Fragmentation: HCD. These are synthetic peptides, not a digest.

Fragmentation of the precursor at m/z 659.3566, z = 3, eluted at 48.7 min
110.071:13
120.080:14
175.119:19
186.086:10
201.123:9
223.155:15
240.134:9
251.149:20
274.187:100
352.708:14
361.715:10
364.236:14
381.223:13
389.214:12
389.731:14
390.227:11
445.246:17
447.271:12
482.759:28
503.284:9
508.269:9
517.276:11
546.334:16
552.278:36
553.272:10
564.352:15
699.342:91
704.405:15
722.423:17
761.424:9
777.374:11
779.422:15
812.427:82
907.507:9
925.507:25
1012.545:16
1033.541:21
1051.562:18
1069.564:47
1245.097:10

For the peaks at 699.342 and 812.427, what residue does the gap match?
Subtraction gives 113.085, which matches the residue mass of leucine or isoleucine (L/I) (113.084).

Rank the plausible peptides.
HIITVGTGQGSLLFYDVR
ID confidence: 99%

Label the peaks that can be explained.
m/z 274.19: y2
m/z 699.34: y5
m/z 812.43: y6
m/z 1069.56: y9
m/z 552.28: y4
m/z 482.76: b10²⁺
m/z 925.51: y7
m/z 1033.54: b11-H2O
m/z 251.15: b2
m/z 175.12: y1
m/z 1051.56: b11
m/z 722.42: b7
m/z 445.25: b9-H2O²⁺
m/z 546.33: b5-H2O
m/z 1012.55: y8
m/z 223.16: a2
m/z 704.41: b7-H2O
m/z 564.35: b5
m/z 120.08: imm F
m/z 364.24: b3
m/z 352.71: b7-H2O²⁺
m/z 110.07: imm H
m/z 381.22: b8-H2O²⁺
m/z 389.21: y3
m/z 447.27: b4-H2O
m/z 390.23: b8²⁺
m/z 517.28: b11-H2O²⁺
m/z 186.09: GQ internal
m/z 361.72: b7²⁺
m/z 907.51: b9
m/z 761.42: b8-H2O
m/z 201.12: TV internal